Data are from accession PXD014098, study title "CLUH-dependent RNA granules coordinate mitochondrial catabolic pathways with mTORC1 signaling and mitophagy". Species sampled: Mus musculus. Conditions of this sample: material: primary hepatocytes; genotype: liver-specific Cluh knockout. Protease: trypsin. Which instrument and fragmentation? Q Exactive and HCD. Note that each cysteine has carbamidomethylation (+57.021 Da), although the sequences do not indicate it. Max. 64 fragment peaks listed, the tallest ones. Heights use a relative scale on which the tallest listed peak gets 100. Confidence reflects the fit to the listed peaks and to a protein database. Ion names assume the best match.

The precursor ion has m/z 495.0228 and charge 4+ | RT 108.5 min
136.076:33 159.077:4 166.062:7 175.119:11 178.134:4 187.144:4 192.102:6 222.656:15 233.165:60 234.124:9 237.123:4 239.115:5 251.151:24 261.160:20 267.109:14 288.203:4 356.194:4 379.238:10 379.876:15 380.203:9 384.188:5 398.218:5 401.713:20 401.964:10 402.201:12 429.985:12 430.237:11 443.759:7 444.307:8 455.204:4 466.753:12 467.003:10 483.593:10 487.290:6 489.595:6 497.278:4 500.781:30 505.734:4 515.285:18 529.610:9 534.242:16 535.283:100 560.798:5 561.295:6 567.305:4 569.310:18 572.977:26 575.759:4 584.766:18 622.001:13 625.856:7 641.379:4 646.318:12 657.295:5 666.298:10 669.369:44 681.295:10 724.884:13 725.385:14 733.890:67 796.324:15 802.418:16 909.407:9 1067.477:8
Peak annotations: 175.119: y1, 222.656: y3 2+, 233.165: a2, 239.115: internal HE-CO, 251.151: internal LH, 261.160: b2, 267.109: internal HE, 288.203: y2, 379.238: y6 2+, 379.876: y9 3+, 398.218: internal FLH, 401.713: y13 4+, 401.964: y13 4+ 13C, 429.985: y14 4+, 430.237: y14 4+ 13C, 443.759: y7 2+, 444.307: y3, 466.753: y15 4+, 467.003: y15 4+ 13C, 489.595: y12 3+, 500.781: y8 2+, 535.283: y13 3+, 560.798: y9-NH3 2+, 561.295: y9-NH3 2+ 13C, 569.310: y9 2+, 572.977: y14 3+, 622.001: y15 3+, 625.856: y10 2+, 641.379: y5-NH3, 669.369: y11 2+, 724.884: y12-H2O 2+, 725.385: y12-H2O 2+ 13C, 733.890: y12 2+, 802.418: y13 2+
Suggested sequence: LFLHESIHNEVVDRLR (0.99)
Modifications: none
Molecular formula: C88H141N27O25
Calculated mass: 1976.0592 Da
Precursor error: +1.5 ppm
Cleavages seen: 13 of 15
Precursor neutral mass: 1976.062 Da
Residues the ladder does not order: V11-D13